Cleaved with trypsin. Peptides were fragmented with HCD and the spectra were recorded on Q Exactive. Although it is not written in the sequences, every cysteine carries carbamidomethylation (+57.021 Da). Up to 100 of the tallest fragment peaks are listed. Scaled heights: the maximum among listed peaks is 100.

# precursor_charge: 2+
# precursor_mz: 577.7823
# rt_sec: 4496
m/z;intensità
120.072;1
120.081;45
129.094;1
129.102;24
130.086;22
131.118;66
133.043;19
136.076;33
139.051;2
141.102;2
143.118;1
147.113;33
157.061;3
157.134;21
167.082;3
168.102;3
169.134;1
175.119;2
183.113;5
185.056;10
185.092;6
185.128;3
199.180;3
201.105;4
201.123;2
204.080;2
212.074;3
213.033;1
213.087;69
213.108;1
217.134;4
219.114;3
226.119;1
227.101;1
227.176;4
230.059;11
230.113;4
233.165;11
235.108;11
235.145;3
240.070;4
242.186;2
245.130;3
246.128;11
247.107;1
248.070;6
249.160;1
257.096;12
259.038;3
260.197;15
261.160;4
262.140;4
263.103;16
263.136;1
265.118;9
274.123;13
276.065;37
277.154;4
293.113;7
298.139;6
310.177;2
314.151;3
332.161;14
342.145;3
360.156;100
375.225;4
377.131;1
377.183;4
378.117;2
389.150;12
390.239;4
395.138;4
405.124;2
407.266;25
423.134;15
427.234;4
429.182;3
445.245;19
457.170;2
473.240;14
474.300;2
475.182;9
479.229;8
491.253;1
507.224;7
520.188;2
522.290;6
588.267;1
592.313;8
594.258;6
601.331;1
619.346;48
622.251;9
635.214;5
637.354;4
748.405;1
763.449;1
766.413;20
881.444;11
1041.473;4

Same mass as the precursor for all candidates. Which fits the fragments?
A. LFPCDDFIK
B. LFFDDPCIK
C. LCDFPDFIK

C, that is, LCDFPDFIK.

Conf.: confident
Peak identities: immonium F (120.081), y(1)-H2O (129.102), y(1)-NH3 (130.086), immonium C(cam) (133.043), y(1) (147.113), y(2)-H2O (242.186), a(2) (246.128), y(2) (260.197), b(2) (274.123), y(5)++ (310.177), int(DFP) (360.156), b(3) (389.150), y(3)-NH3 (390.239), y(3) (407.266), int(CDF) (423.134), int(PDFI) (473.240), int(DFPD) (475.182), int(FPDF) (507.224), int(CDFP) (520.188), y(4) (522.290), y(5)-H2O (601.331), y(5) (619.346), y(6)-H2O (748.405), y(6) (766.413), y(7) (881.444), y(8) (1041.473)